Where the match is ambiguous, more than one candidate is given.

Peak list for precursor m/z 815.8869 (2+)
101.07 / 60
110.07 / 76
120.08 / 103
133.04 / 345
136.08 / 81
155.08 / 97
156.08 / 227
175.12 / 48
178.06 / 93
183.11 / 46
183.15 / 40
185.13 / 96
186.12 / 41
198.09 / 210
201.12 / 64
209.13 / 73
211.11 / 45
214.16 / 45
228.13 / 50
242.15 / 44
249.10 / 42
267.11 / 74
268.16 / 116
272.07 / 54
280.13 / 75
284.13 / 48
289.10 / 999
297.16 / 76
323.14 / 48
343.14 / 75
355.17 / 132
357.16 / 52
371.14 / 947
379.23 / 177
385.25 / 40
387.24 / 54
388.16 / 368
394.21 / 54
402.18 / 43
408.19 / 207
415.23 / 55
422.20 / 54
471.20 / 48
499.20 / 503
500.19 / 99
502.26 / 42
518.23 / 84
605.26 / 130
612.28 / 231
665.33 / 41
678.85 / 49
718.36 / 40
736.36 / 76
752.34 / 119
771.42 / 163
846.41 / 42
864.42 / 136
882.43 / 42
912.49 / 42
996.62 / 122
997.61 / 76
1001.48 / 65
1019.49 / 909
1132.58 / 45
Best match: (pyro)-QVC(cam)QLPGLFSYAQH (firm, 99%)
Mods: cyclisation to pyroglutamate on the N-terminus and carbamidomethylation on C3 | Share of listed intensity explained: 71% | Cleavages seen: 10 of 13 | Stretches of unproven order: Q1-V2, P6-L8
Assignments: internal-C(cam)Q = 289.10, b3 = 371.14, y9 = 1019.49, b4 = 499.20, internal-VC(cam)Q = 388.16, immonium C(cam) = 133.04, b5 = 612.28, y1 = 156.08, y3 = 355.17, y5 = 605.26, y6 = 752.34, internal-LPG = 268.16, immonium F = 120.08, internal-PG = 155.08, y4 = 518.23, immonium Y = 136.08, immonium H = 110.07, a3 = 343.14, y2-NH3 = 267.11, y9-H2O = 1001.48, immonium Q = 101.07, internal-PGLF = 415.23, a4 = 471.20, y2 = 284.13, a2 = 183.11, y10 = 1132.58, internal-QL-CO = 214.16, b2 = 211.11, internal-QL = 242.15, internal-C(cam)QL = 402.18, internal-PGLFS = 502.26, internal-PGLFSY = 665.33

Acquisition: Sample origin: Homo sapiens. Conditions of this sample: material: formalin-fixed paraffin-embedded tumor tissue; clinical group: diffuse large B-cell lymphoma; mixed: patient tumor and super-SILAC cell line standard; extract: tryptic peptides, strong anion exchange fractionation. Fragmentation was done with HCD.